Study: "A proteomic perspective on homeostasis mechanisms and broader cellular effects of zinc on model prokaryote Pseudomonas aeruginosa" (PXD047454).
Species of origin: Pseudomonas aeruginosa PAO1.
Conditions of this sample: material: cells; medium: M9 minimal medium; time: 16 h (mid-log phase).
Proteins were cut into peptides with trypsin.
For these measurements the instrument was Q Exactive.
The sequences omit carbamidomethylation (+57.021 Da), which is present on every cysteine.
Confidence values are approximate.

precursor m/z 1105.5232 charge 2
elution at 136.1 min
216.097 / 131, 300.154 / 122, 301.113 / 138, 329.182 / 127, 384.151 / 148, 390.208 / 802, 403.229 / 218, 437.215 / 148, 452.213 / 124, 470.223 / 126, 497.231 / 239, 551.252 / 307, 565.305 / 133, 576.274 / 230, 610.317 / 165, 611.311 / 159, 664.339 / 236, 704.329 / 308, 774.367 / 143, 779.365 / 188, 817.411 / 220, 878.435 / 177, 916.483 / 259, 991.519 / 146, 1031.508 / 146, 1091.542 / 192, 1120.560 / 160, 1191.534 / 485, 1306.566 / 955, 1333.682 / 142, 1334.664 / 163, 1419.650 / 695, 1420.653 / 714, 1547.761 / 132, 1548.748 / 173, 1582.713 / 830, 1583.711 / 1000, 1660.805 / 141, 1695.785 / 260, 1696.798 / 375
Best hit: LGENTLYIDCDVIQADGGTR
Probability correct: 0.99
Mods: only the fixed ones
Molecular formula: C92H148N26O35S
Calculated mass: 2209.0321 Da
Precursor mass error: -0.1 ppm
Intensity explained: 72%
Bonds covered: 12 of 19
Taxon: Pseudomonas aeruginosa
Measured neutral mass: 2209.032 Da
Residues whose order the peaks leave open: L1-E3, N4-T5, A15-D16, G17-R20
Ions assigned:
216.097 / 131 int. NT, 300.154 / 122 b3, 301.113 / 138 int. GEN, 329.182 / 127 int. NTL, 384.151 / 148 none, 390.208 / 802 y4, 403.229 / 218 none, 437.215 / 148 none, 452.213 / 124 none, 470.223 / 126 none, 497.231 / 239 b5-H2O, 551.252 / 307 none, 565.305 / 133 none, 576.274 / 230 y6, 610.317 / 165 b6-H2O, 611.311 / 159 none, 664.339 / 236 none, 704.329 / 308 y7, 774.367 / 143 b7-NH3, 779.365 / 188 none, 817.411 / 220 y8, 878.435 / 177 none, 916.483 / 259 y9, 991.519 / 146 none, 1031.508 / 146 y10, 1091.542 / 192 none, 1120.560 / 160 none, 1191.534 / 485 y11, 1306.566 / 955 y12, 1333.682 / 142 none, 1334.664 / 163 none, 1419.650 / 695 y13, 1420.653 / 714 y13 M+1, 1547.761 / 132 none, 1548.748 / 173 none, 1582.713 / 830 y14, 1583.711 / 1000 y14 M+1, 1660.805 / 141 none, 1695.785 / 260 y15, 1696.798 / 375 y15 M+1
Probable co-eluting peptide: LGEHNIDVLEGNEQFINAAK (2+, m/z 1106.06): 403.229 [y4], 437.215 [b4], 551.252 [b5], 664.339 [b6], 779.365 [b7], 878.435 [b8], 991.519 [b9], 1091.542 [y10], 1120.560 [b10], 1547.761 [y14]